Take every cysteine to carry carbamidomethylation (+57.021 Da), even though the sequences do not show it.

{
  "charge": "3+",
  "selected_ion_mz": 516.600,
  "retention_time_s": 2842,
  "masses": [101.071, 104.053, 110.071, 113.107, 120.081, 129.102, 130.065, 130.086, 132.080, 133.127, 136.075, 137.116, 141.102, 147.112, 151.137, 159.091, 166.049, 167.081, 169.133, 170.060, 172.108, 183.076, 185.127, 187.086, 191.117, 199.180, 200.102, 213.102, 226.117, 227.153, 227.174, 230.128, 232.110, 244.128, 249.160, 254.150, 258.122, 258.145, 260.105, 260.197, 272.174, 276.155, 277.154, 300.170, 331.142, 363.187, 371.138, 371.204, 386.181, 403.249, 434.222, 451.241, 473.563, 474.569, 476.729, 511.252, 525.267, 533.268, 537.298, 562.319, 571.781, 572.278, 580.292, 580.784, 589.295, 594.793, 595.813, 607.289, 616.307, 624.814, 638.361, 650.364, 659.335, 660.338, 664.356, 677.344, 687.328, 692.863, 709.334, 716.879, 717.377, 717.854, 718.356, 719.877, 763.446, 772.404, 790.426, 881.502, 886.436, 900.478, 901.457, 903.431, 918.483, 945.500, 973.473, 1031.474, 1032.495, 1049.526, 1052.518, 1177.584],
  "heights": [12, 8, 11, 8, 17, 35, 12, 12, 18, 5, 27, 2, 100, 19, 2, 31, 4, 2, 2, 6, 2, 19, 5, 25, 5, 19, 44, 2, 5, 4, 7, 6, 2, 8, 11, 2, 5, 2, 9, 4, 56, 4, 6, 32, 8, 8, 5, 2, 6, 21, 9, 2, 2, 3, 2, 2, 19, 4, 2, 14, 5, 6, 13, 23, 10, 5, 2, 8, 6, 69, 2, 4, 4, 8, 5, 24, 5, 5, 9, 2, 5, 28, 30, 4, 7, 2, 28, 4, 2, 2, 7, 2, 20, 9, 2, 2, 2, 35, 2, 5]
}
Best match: LWAQMQIDKASEK (confidence 0.99)
Mods: none | Species: Homo sapiens | Stretches of unproven order: none
Annotation: 147.112 y1 +K | 276.155 y2 +E | 363.187 y3 +S | 434.222 y4 +A | 562.319 y5 +K | 677.344 y6 +D | 790.426 y7 +I | 918.483 y8 +Q | 1049.526 y9 +M | 525.267 y9^2+ | 1177.584 y10 +Q | 589.295 y10^2+ | 624.814 y11^2+ +A | 717.854 y12^2+ +W | 300.170 b2 +LW | 371.204 b3 +A | 129.102 y1-H2O | 130.086 y1-NH3 | 258.145 y2-H2O | 659.335 y6-H2O | 900.478 y8-H2O | 901.457 y8-NH3 | 1032.495 y9-NH3 | 580.292 y10-H2O^2+ | 580.784 y10-NH3^2+ | 616.307 y11-NH3^2+ | 709.334 y12-NH3^2+ | 272.174 a2 | 172.108 AQ-CO internal | 200.102 AQ internal | 230.128 WA-CO internal | 232.110 QM-CO internal | 244.128 DK internal | 258.122 WA internal | 260.105 QM internal | 331.142 AQM internal | 386.181 WAQ internal | 101.071 imm(Q) | 104.053 imm(M) | 159.091 imm(W) | 718.356 y12^2+ isotope

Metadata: The sample derives from Homo sapiens. Conditions of this sample: extract: whole proteome; method: triplex SILAC (light/medium/heavy), basic reversed-phase fractionation, Q Exactive; silac mix: light lenalidomide 1 uM, medium lenalidomide 10 uM, heavy DMSO; fraction: 14. Protease for the digest: trypsin. Ion dissociation was performed by HCD.